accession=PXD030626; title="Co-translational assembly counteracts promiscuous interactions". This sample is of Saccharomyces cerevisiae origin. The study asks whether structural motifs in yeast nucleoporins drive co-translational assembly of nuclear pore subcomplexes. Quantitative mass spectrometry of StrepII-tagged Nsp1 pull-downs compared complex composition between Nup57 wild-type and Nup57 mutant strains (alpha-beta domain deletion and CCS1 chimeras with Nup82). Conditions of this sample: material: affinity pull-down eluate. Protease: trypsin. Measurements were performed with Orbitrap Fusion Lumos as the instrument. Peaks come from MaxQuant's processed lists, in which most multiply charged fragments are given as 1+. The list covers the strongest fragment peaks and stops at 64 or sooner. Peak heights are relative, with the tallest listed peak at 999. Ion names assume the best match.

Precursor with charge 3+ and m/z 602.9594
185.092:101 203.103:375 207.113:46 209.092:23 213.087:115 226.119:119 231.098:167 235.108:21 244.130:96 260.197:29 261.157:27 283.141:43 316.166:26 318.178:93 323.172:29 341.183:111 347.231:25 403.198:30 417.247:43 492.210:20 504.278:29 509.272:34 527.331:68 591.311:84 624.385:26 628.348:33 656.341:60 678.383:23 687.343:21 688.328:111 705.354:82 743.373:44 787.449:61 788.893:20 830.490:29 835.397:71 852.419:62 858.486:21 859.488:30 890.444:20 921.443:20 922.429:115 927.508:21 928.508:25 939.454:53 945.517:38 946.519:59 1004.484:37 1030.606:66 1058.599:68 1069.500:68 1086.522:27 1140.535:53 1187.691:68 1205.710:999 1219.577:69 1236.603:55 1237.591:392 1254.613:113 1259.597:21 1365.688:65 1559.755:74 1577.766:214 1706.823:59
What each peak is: nothing assigned
Best match: no confident match
Measured neutral mass: 1805.856 Da